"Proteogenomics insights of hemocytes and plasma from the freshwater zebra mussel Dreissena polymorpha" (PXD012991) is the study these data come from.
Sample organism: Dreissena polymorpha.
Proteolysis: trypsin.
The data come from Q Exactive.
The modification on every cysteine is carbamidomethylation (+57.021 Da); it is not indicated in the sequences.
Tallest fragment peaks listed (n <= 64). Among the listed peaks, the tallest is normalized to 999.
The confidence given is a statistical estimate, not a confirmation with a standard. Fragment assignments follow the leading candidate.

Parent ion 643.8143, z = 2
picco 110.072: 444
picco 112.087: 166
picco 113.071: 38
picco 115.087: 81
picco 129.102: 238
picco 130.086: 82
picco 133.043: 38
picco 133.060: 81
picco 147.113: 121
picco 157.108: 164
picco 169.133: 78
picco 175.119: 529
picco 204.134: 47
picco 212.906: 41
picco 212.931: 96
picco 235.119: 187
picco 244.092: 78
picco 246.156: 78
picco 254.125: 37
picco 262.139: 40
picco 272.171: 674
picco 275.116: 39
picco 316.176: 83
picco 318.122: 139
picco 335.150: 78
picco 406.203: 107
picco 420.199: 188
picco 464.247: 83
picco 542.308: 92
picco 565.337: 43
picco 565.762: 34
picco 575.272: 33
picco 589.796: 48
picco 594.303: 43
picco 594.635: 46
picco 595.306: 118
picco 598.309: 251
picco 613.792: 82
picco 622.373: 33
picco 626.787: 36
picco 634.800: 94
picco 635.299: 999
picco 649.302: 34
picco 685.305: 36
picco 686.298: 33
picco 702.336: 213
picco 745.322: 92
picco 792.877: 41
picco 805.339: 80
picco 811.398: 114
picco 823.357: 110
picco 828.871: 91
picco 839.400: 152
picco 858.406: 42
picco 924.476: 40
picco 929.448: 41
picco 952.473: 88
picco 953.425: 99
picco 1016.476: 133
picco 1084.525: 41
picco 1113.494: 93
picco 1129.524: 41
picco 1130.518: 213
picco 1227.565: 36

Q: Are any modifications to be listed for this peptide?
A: Modifications to report: none.

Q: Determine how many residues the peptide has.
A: It contains 10 residues.

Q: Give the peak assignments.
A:
* 175.119 = y(1) +R
* 335.150 = y(2) +C
* 745.322 = y(5) +CHI
* 858.406 = y(6) +L
* 929.448 = y(7) +A
* 1016.476 = y(8) +S
* 1130.518 = y(9) +N
* 565.762 = y(9)++
* 542.308 = b(5)
* 702.336 = b(6) +C
* 839.400 = b(7) +H
* 420.199 = b(7)++
* 952.473 = b(8) +I
* 157.108 = y(1)-H2O
* 318.122 = y(2)-NH3
* 1113.494 = y(9)-NH3
* 254.125 = b(2)-NH3
* 685.305 = b(6)-NH3
* 811.398 = a(7)
* 924.476 = a(8)
* 634.800 = p-H2O++
* 635.299 = p-NH3++
* 110.072 = imm H
* 112.087 = imm R-NH3
* 133.043 = imm C(cam)

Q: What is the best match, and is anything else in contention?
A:
* RNSALCHICR - secure

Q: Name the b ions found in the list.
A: b5, b6, b7 and b8.